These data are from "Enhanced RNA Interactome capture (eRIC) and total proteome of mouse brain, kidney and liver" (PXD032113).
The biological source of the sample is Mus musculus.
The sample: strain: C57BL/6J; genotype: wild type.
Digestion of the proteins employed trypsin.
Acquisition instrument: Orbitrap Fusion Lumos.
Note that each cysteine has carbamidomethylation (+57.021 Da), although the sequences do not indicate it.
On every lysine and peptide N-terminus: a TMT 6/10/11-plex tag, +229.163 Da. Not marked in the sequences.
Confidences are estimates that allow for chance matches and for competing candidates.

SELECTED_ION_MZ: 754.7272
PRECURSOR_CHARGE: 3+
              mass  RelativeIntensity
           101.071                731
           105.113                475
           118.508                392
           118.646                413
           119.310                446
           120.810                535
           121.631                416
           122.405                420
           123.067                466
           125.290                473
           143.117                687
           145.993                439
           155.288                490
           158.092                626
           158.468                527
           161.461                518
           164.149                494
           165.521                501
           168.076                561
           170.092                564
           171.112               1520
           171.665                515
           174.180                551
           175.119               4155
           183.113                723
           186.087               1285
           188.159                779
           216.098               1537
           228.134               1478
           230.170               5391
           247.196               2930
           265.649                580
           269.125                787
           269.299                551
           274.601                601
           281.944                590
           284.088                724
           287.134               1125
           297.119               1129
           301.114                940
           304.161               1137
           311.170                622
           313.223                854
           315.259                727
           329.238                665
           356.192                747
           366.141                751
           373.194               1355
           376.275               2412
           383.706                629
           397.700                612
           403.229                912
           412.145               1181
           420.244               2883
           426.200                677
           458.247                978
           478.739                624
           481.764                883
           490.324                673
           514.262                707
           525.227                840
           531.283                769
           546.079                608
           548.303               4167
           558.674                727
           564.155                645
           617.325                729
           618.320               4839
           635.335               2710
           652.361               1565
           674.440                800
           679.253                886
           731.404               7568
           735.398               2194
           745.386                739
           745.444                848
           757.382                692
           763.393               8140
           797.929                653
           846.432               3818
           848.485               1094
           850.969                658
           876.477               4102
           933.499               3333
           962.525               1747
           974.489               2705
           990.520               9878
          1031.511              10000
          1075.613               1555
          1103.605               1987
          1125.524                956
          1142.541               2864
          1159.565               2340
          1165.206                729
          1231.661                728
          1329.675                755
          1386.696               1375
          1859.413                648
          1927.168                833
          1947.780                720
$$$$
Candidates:
* W[Trp->Kynurenin]QSQLGGLQGQDLSQVER (90%)
Share of listed intensity explained: 71% | Backbone bonds with an ion: 17 of 17
Explained peaks: 175.119 (y1+ +R), 304.161 (y2+ +E), 403.229 (y3+ +V), 531.283 (y4+ +Q), 618.320 (y5+ +S), 731.404 (y6+ +L), 846.432 (y7+ +D), 974.489 (y8+ +Q), 1031.511 (y9+ +G), 1159.565 (y10+ +Q), 1329.675 (y12+ +GL), 1386.696 (y13+ +G), 420.244 (b1+ +W[Trp->Kynurenin]), 548.303 (b2+ +Q), 635.335 (b3+ +S), 763.393 (b4+ +Q), 876.477 (b5+ +L), 933.499 (b6+ +G), 990.520 (b7+ +G), 1103.605 (b8+ +L), 1231.661 (b9+ +Q), 158.092 (y1-NH3+), 287.134 (y2-NH3+), 514.262 (y4-NH3+), 478.739 (y8-H2O++), 1142.541 (y10-NH3+), 617.325 (b3-H2O+), 745.386 (b4-H2O+), 735.398 (a4+), 848.485 (a5+), 962.525 (a7+), 1075.613 (a8+), 143.117 (internal LG-CO), 171.112 (internal LG), 186.087 (internal QG), 216.098 (internal QS), 228.134 (internal QV), 301.114 (internal GQD), 356.192 (internal QLGG), 101.071 (imm(Q)), 230.170 (whole tag)